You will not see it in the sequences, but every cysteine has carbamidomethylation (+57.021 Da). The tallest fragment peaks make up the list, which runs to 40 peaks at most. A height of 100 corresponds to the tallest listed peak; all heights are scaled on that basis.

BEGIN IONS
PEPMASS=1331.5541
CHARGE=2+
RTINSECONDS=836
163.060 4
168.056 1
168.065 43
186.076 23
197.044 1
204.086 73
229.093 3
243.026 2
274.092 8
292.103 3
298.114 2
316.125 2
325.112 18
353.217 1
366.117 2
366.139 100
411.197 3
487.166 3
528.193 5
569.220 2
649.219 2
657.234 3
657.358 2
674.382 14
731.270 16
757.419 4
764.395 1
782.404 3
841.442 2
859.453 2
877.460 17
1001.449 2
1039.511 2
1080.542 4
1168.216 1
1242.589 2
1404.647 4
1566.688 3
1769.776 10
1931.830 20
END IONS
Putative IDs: not identified
Observed mass: 2661.094 Da

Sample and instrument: The digestion used trypsin. The spectra were recorded with HCD fragmentation.